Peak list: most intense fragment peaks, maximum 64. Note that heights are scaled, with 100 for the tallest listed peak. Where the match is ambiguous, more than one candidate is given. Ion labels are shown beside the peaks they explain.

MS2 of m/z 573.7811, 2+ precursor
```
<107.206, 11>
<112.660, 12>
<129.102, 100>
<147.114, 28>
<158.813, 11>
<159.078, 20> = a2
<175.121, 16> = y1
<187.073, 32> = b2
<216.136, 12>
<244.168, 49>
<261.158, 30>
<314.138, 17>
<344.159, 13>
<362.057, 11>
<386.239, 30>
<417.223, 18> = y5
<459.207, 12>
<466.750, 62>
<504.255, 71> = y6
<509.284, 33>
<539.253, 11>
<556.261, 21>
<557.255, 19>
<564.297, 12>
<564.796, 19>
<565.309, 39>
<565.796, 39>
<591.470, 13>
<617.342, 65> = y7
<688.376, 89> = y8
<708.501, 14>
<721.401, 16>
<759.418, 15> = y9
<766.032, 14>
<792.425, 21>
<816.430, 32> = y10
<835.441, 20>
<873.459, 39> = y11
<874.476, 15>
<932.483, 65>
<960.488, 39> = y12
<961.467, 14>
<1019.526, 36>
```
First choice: GESGGAALSAGGGR
Confidence: very high
PTMs: none; Calculated monoisotopic mass: 1145.5425 Da; Bond coverage: 9 of 13; From protein: Methyl-accepting chemotaxis protein (C3Y92_15340, A0A4P6HSY1); Measured neutral mass: 1145.548 Da; Order taken from the database: G1-E2, A10-G13

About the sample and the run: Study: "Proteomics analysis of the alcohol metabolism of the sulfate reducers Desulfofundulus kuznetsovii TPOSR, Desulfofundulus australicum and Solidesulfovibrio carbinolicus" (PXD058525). Recorded for this sample: material: cells; genotype: wild type; treatment: electron donor: ethanol; dose: 20 mM; medium: sulfate basal medium with cobalt and vitamin B12; time: mid-exponential phase. The peptides come from proteins digested with trypsin. Acquisition: HCD on Orbitrap Exploris 480.